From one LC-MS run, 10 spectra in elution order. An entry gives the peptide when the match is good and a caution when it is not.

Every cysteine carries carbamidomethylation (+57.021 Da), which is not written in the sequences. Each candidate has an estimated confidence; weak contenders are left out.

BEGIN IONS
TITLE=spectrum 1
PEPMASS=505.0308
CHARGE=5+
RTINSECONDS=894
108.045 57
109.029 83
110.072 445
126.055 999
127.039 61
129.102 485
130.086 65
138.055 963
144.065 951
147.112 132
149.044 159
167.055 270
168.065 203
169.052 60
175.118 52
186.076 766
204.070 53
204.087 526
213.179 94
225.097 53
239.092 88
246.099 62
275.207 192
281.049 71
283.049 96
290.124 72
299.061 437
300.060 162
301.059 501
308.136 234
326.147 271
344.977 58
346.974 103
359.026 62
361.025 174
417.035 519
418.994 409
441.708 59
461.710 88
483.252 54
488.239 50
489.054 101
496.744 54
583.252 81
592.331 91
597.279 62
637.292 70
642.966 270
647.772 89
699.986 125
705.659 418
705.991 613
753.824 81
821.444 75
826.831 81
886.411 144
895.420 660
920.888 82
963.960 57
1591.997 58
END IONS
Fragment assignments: 147.112 = y(1) | 275.207 = y(2) | 592.331 = y(5) | 821.444 = y(7) | 597.279 = y(11)++ | 895.420 = y(16)++ | 963.960 = y(17)++ | 642.966 = y(17)+++ | 326.147 = b(3) | 461.710 = b(8)++ | 583.252 = b(11)++ | 647.772 = b(12)++ | 920.888 = b(17)++ | 129.102 = y(1)-H2O | 130.086 = y(1)-NH3 | 886.411 = y(16)-H2O++ | 308.136 = b(3)-H2O | 753.824 = b(14)-NH3++ | 138.055 = ox HexNAc fragment | 144.065 = ox HexNAc fragment | 168.065 = ox HexNAc-2H2O | 186.076 = ox HexNAc-H2O | 204.087 = ox HexNAc | 705.659 = Y0+++ | 225.097 = SH internal | 110.072 = imm(H) | 705.991 = Y0+++ isotope
Ranked matches:
1) TSHPNRDNAGDETQTTDKK + O-linked sugar of composition HexNAc2 (+406.159 Da) (site open) (90%)
Precursor neutral mass: 2520.118 Da

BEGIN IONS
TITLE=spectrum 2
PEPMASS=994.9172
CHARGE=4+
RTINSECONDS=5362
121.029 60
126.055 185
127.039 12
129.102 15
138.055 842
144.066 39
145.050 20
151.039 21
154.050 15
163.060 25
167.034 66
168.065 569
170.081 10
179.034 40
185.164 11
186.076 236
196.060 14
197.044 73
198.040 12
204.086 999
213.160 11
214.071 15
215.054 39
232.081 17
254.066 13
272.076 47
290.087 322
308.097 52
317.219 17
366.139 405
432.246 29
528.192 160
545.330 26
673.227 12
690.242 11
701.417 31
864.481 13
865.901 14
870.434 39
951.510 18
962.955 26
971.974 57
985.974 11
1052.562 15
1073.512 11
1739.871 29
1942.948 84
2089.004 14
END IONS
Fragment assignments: 317.219 = y(3) | 432.246 = y(4) | 545.330 = y(5) | 701.417 = y(7) | 864.481 = y(8) | 951.510 = y(9) | 1052.562 = y(10) | 213.160 = b(2) | 129.102 = y(1)-H2O | 185.164 = a(2) | 138.055 = ox HexNAc fragment | 144.066 = ox HexNAc fragment | 168.065 = ox HexNAc-2H2O | 186.076 = ox HexNAc-H2O | 204.086 = ox HexNAc | 290.087 = ox NeuGc-H2O | 308.097 = ox NeuGc | 366.139 = ox HexHexNAc | 528.192 = ox Hex2HexNAc | 870.434 = Y0++ | 971.974 = Y1++ | 1073.512 = Y2++ | 1739.871 = Y0 | 1942.948 = Y1
Ranked matches:
1) VISNNCTSYGVLDIGK, glycosylated (about 2237 Da of glycan, composition uncertain) (90%)
Precursor neutral mass: 3975.640 Da

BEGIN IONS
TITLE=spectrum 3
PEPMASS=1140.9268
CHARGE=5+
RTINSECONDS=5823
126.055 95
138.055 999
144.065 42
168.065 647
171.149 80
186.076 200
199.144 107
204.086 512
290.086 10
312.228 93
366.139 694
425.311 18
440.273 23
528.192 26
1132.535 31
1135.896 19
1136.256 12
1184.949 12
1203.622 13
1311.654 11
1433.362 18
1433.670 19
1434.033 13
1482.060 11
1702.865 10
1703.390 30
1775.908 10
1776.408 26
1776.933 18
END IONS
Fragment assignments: -
Ranked matches: none found
Precursor neutral mass: 5699.598 Da

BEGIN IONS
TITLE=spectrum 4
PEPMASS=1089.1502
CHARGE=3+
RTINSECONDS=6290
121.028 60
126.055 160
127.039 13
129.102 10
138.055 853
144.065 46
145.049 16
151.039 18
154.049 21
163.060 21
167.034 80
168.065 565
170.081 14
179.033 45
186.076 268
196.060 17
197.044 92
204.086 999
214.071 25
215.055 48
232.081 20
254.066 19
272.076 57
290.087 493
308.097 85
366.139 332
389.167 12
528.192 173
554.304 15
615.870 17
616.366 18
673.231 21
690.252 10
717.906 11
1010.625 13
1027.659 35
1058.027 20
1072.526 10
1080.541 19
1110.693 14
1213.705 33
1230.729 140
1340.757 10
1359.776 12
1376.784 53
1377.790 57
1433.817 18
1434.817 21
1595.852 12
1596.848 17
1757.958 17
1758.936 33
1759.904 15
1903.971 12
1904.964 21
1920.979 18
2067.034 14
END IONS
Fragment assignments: -
Ranked matches: unidentified
Precursor neutral mass: 3264.429 Da

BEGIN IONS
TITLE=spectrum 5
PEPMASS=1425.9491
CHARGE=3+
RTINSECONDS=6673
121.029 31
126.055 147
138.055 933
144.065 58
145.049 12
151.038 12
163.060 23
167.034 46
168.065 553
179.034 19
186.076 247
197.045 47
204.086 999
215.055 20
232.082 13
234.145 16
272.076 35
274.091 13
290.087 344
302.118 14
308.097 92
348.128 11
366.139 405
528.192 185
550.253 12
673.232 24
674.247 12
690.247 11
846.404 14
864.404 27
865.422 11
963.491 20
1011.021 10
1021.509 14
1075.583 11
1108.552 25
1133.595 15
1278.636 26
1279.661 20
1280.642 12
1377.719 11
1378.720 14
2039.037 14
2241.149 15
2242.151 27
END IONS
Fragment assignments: -
Ranked matches: no reliable match
Precursor neutral mass: 4274.825 Da

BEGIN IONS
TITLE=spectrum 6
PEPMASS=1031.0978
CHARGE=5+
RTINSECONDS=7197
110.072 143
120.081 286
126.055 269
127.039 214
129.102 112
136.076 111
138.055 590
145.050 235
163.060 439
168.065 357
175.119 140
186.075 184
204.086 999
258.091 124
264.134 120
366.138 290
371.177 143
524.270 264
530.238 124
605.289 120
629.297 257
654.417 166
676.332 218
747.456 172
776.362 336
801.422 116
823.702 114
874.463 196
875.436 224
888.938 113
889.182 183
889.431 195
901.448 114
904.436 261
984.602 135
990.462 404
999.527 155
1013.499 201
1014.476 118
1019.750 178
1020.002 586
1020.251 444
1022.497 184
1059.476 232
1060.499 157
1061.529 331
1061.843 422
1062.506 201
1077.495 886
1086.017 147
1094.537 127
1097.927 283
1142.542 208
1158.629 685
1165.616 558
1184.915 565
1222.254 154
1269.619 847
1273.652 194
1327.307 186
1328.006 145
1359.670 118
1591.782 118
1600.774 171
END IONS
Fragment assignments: -
Ranked matches: unassigned
Precursor neutral mass: 5150.453 Da

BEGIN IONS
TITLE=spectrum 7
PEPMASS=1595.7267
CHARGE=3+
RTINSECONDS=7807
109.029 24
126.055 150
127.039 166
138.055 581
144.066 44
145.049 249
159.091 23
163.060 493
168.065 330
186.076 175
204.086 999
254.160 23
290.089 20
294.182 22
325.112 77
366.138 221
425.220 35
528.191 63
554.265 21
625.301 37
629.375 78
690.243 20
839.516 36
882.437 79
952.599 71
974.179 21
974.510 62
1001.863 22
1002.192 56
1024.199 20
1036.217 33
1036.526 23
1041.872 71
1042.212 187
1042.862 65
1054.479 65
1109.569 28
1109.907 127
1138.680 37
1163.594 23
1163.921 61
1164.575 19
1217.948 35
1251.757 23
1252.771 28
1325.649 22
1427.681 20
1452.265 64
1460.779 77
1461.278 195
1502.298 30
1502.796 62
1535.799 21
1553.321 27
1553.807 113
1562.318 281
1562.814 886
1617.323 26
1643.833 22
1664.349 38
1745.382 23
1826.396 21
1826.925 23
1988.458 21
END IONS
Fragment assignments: 294.182 = y(2) | 425.220 = y(3) | 554.265 = y(4) | 625.301 = y(5) | 882.437 = y(7) | 1054.479 = y(9) | 1325.649 = y(12) | 254.160 = b(2) | 629.375 = b(5) | 839.516 = b(7) | 952.599 = b(8) | 1138.680 = b(9) | 1251.757 = b(10) | 138.055 = ox HexNAc fragment | 144.066 = ox HexNAc fragment | 168.065 = ox HexNAc-2H2O | 186.076 = ox HexNAc-H2O | 204.086 = ox HexNAc | 366.138 = ox HexHexNAc | 528.191 = ox Hex2HexNAc | 974.179 = Y0+++ | 1041.872 = Y1+++ | 1109.569 = Y2+++ | 1163.594 = Y3+++ | 1460.779 = Y0++ | 1562.318 = Y1++ | 159.091 = imm(W) | 974.510 = Y0+++ isotope | 1042.212 = Y1+++ isotope | 1163.921 = Y3+++ isotope | 1252.771 = b(10) isotope | 1461.278 = Y0++ isotope | 1562.814 = Y1++ isotope
Ranked matches:
1) RPYIVPILWLN[+1864.6342]ETGTIGDEKAEMFK (90%)
Mass error: +0.8 ppm
Precursor neutral mass: 4784.158 Da

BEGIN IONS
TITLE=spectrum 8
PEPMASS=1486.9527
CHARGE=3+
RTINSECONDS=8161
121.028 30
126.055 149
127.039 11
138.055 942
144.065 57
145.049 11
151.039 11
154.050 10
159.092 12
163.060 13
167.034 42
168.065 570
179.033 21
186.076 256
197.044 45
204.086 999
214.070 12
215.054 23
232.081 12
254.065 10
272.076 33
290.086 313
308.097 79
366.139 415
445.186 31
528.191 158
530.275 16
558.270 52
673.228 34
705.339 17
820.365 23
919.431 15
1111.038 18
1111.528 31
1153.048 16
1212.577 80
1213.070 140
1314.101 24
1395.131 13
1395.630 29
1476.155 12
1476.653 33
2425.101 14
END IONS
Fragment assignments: -
Ranked matches: not identified
Precursor neutral mass: 4457.836 Da

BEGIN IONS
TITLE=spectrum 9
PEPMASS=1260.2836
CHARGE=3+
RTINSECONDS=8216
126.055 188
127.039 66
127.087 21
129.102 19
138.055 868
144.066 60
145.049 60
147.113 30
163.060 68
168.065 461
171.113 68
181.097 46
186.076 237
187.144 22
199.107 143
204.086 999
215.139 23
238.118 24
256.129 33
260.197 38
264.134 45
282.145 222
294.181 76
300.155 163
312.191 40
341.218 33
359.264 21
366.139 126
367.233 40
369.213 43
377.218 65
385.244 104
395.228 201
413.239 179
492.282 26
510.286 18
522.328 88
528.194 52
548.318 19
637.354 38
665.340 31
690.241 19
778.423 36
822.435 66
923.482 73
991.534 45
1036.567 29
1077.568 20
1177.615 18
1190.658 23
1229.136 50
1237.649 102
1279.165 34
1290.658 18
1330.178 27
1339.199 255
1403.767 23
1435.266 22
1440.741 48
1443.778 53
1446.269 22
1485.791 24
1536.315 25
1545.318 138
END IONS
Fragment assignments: -
Ranked matches: unidentified
Precursor neutral mass: 3777.829 Da

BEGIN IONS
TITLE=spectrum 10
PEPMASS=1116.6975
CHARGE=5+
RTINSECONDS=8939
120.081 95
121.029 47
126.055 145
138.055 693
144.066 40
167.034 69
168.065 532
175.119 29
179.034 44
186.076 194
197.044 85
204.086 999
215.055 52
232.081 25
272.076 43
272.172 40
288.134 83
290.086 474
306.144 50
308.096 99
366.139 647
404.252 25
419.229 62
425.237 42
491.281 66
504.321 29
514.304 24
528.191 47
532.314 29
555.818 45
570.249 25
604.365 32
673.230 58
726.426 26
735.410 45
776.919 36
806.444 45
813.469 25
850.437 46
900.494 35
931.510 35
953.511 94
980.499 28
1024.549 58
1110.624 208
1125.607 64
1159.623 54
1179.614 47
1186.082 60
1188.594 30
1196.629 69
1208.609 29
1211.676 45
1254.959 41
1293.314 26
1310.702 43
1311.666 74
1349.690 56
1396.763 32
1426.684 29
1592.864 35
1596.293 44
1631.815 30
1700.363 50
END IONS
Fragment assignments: -
Ranked matches: no confident match
Precursor neutral mass: 5578.451 Da

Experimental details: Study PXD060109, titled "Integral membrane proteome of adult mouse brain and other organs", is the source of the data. Biological source: Mus musculus. Sample details: genotype: wild type; material: lung; extract: integral membrane fraction (carbonate-extracted); time: adult. Peptides were produced with trypsin as the protease.